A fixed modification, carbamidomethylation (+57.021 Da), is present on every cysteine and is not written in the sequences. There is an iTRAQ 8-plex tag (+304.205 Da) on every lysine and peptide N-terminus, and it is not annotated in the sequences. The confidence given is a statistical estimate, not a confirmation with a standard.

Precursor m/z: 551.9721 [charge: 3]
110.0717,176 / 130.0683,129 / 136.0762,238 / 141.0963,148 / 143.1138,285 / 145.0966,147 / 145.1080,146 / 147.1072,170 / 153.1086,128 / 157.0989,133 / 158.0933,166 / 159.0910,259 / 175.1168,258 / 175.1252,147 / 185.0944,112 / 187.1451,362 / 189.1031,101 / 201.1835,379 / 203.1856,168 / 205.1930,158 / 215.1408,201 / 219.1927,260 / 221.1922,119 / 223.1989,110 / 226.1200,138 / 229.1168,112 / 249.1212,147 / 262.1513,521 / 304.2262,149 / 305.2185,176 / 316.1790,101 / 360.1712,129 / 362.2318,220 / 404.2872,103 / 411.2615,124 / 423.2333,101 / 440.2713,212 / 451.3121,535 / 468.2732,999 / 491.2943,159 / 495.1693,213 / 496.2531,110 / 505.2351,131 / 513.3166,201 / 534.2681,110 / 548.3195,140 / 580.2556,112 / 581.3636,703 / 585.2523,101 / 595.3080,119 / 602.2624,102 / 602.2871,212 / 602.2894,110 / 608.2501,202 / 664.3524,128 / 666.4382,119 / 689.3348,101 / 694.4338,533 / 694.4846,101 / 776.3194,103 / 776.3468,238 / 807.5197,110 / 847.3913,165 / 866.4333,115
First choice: YLLLASSPQDSR
Certainty: 99%
Elemental formula: C66[13C]7H120N19[15N]O23; Calculated monoisotopic mass: 1652.9040 Da; Precursor error: -5.8 ppm; Intensity explained: 35%; Bonds covered: 10 of 11; Protein: Rab-GAP TBC domain-containing protein (TBC1D17, A0ABI7Z545); Position in protein: 172-183; Observed mass: 1652.894 Da
Assignments:
110.0717,176 = n/a / 130.0683,129 = n/a / 136.0762,238 = imm. Y / 141.0963,148 = n/a / 143.1138,285 = n/a / 145.0966,147 = n/a / 145.1080,146 = n/a / 147.1072,170 = n/a / 153.1086,128 = n/a / 157.0989,133 = n/a / 158.0933,166 = y1-NH3 / 159.0910,259 = n/a / 175.1168,258 = y1 / 175.1252,147 = n/a / 185.0944,112 = n/a / 187.1451,362 = n/a / 189.1031,101 = n/a / 201.1835,379 = n/a / 203.1856,168 = n/a / 205.1930,158 = n/a / 215.1408,201 = n/a / 219.1927,260 = n/a / 221.1922,119 = n/a / 223.1989,110 = n/a / 226.1200,138 = n/a / 229.1168,112 = n/a / 249.1212,147 = n/a / 262.1513,521 = y2 / 304.2262,149 = n/a / 305.2185,176 = n/a / 316.1790,101 = n/a / 360.1712,129 = n/a / 362.2318,220 = n/a / 404.2872,103 = n/a / 411.2615,124 = n/a / 423.2333,101 = n/a / 440.2713,212 = n/a / 451.3121,535 = n/a / 468.2732,999 = b1 / 491.2943,159 = n/a / 495.1693,213 = n/a / 496.2531,110 = n/a / 505.2351,131 = y4 / 513.3166,201 = n/a / 534.2681,110 = n/a / 548.3195,140 = n/a / 580.2556,112 = n/a / 581.3636,703 = b2 / 585.2523,101 = y5-NH3 / 595.3080,119 = n/a / 602.2624,102 = n/a / 602.2871,212 = n/a / 602.2894,110 = y5 / 608.2501,202 = n/a / 664.3524,128 = n/a / 666.4382,119 = a3 / 689.3348,101 = y6 / 694.4338,533 = b3 / 694.4846,101 = n/a / 776.3194,103 = n/a / 776.3468,238 = y7 / 807.5197,110 = b4 / 847.3913,165 = y8 / 866.4333,115 = n/a

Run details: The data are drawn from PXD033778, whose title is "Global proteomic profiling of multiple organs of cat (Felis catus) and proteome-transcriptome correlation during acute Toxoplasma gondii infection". Material from Felis catus was analysed. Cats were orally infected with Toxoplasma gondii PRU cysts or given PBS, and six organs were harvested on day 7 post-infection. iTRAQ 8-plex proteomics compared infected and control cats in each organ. The sample: time: 7 days post-infection. Enzyme used for proteolysis: trypsin. Mass spectrometer: TripleTOF 5600.